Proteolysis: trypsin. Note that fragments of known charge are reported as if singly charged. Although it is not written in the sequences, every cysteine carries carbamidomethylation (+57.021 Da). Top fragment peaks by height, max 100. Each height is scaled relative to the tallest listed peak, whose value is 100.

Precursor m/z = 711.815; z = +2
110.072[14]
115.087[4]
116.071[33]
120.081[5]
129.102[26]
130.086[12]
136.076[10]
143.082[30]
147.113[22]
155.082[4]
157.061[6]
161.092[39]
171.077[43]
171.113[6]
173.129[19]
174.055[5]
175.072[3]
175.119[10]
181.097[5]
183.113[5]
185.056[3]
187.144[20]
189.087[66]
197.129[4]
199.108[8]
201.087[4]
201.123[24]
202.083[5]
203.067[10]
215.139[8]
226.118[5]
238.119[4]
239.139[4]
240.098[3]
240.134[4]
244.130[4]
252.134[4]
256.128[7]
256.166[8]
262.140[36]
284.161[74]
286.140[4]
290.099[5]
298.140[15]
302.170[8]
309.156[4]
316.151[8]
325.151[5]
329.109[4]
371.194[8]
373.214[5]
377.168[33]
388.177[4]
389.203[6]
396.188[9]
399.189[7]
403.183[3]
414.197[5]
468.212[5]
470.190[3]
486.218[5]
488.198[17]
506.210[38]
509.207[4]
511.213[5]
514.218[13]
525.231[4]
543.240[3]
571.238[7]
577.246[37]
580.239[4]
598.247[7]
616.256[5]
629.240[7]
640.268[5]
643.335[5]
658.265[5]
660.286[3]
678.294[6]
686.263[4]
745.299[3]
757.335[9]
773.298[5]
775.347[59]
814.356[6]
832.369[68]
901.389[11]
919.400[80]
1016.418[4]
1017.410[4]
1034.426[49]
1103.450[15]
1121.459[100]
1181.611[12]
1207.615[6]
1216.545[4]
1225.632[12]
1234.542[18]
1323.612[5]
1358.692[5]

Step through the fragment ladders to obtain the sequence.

In neutral form, the 2+ precursor at m/z 711.815 has a mass of 1421.615 Da.

Series: y; read from: C-terminus; start: water plus a proton (19.018):
y1 147.113: +128.095 = K
y2 262.140: +115.027 = D
y3 377.168: +115.028 = D
y4 506.210: +129.042 = E
y5 577.246: +71.036 = A
y6 678.294: +101.048 = T
y7 775.347: +97.053 = P
y8 832.369: +57.022 = G
y9 919.400: +87.031 = S
y10 1034.426: +115.026 = D
y11 1121.459: +87.033 = S
y12 1234.542: +113.083 = L/I
What is left from the last y ion to MH+: 188.08 = a gap that fits G + M, or S + T (order open)

b ions read from the N-terminal end; the starting point is a proton (1.007):
b2 189.087: +188.080 = a gap that fits G + M, or S + T (order open)
b3 302.170: +113.083 = L/I
b4 389.203: +87.033 = S

Together the steps give {188.080}LSDSGPTAEDDK, with each open stretch written as its mass. Read L as L or I.

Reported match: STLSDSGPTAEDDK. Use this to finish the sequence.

The gap of 188.080 is ST, calculated 188.080.
Total: 1421.616 Da calculated, 1421.615 Da from the precursor.

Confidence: 99%
Ion assignments: 147.113 y1, 262.140 y2, 377.168 y3, 506.210 y4, 577.246 y5, 678.294 y6, 775.347 y7, 388.177 y7^2, 832.369 y8, 919.400 y9, 1034.426 y10, 1121.459 y11, 1234.542 y12, 189.087 b2, 302.170 b3, 389.203 b4, 129.102 y1-H2O, 130.086 y1-NH3, 244.130 y2-H2O, 488.198 y4-H2O, 660.286 y6-H2O, 757.335 y7-H2O, 814.356 y8-H2O, 901.389 y9-H2O, 1016.418 y10-H2O, 1017.410 y10-NH3, 509.207 y10-NH3^2, 1103.450 y11-H2O, 171.077 b2-H2O, 284.161 b3-H2O, 371.194 b4-H2O, 486.218 b5-H2O, 161.092 a2, 155.082 internal GP, 171.113 internal PT-CO, 173.129 internal LS-CO, 175.072 internal SD-CO, 181.097 internal PT-H2O, 183.113 internal LS-H2O, 185.056 internal SD-H2O, 187.144 internal TL-CO, 197.129 internal TL-H2O, 199.108 internal PT, 201.087 internal AE, 201.123 internal LS, 203.067 internal SD, 215.139 internal TL, 238.119 internal GPT-H2O, 256.128 internal GPT, 290.099 internal SDS, 298.140 internal LSD-H2O, 316.151 internal LSD, 399.189 internal PTAE, 403.183 internal LSDS, 514.218 internal PTAED, 629.240 internal PTAEDD